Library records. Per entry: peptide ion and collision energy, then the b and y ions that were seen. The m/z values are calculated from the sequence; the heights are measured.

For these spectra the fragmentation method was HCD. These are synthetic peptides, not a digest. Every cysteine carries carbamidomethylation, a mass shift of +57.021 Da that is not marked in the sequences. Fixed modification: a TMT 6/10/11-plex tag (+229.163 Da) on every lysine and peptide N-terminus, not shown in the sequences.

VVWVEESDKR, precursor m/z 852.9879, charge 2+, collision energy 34
175.119  6 = y1
329.239  55 = b1
428.307  48 = b2
532.377  100 = y2
614.386  23 = b3
713.455  15 = b4
734.436  12 = y4
842.497  13 = b5
863.478  6 = y5
971.540  5 = b6
992.521  16 = y6
1091.589  13 = y7
1173.599  55 = b8
1277.669  31 = y8
1376.737  40 = y9

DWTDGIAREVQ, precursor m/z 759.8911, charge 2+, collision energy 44
147.076  35 = y1
246.145  9 = y2
345.197  100 = b1
375.187  1 = y3
531.276  22 = b2
572.801  9 = b8++
602.326  4 = y5
632.324  11 = b3
637.322  2 = b9++
715.410  3 = y6
747.351  48 = b4
772.431  60 = y7
804.373  67 = b5
887.458  4 = y8
917.457  16 = b6
988.494  12 = b7
1174.585  12 = y10

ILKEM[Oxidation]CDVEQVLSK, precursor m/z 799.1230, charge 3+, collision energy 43
343.254  62 = b1
376.276  65 = y1
407.302  19 = b3++
456.338  28 = b2
463.308  100 = y2
471.823  32 = b4++
576.392  76 = y3
675.460  28 = y4
682.870  15 = b7++
732.404  4 = b8++
796.925  4 = b9++
803.519  13 = y5
813.596  6 = b3
860.954  3 = b10++
932.561  10 = y6
942.639  4 = b4
1031.630  7 = y7
1146.657  7 = y8

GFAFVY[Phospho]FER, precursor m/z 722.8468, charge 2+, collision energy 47
175.119  100 = y1
287.192  42 = b1
304.162  13 = y2
434.260  51 = b2
451.230  10 = y3
505.297  90 = b3
652.366  88 = b4
694.260  4 = y4
751.434  28 = b5
793.328  3 = y5
940.396  3 = y6
994.464  4 = b6
1011.434  3 = y7
1158.502  2 = y8

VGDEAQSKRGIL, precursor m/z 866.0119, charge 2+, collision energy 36
329.239  43 = b1
386.260  13 = b2
458.309  9 = y4
501.287  100 = b3
551.351  16 = y8++
615.872  70 = y9++
630.330  19 = b4
637.361  7 = b8++
673.385  7 = y10++
701.367  12 = b5
701.896  7 = y11++
715.412  28 = b9++
743.923  13 = b10++
800.465  23 = b11++
815.566  8 = y5
829.425  10 = b6
902.598  9 = y6
916.457  2 = b7
1030.657  6 = y7
1101.694  28 = y8
1230.737  54 = y9
1273.715  3 = b8
1345.764  3 = y10
1402.785  35 = y11

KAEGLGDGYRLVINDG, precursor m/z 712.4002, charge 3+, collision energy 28
191.066  9 = y2
294.218  9 = b1++
305.109  14 = y3
329.736  9 = b2++
394.258  45 = b3++
418.193  5 = y4
422.768  14 = b4++
479.310  23 = b5++
507.821  9 = b6++
565.335  100 = b7++
593.845  9 = b8++
675.377  9 = b9++
859.504  9 = b12++
916.046  9 = b13++
973.067  5 = b14++
1006.532  23 = y9
1178.580  5 = y11

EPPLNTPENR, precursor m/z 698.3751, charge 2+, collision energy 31
175.119  7 = y1
289.162  21 = y2
359.213  100 = b1
456.266  5 = b2
470.746  3 = y8++
515.257  7 = y4
519.272  54 = y9++
616.305  5 = y5
666.402  5 = b4
730.348  3 = y6
780.445  4 = b5
881.493  12 = b6
940.485  7 = y8
1037.537  72 = y9
1107.588  8 = b8

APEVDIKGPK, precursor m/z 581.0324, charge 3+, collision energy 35
301.207  41 = b1
376.276  4 = y1
444.308  10 = y4++
473.328  9 = y2
500.850  100 = y5++
527.303  7 = b3
530.350  20 = y3
558.363  7 = y6++
606.374  14 = b7++
607.897  12 = y7++
626.371  3 = b4
634.884  5 = b8++
672.419  2 = y8++
720.945  59 = y9++
741.398  34 = b5
854.482  2 = b6
887.608  2 = y4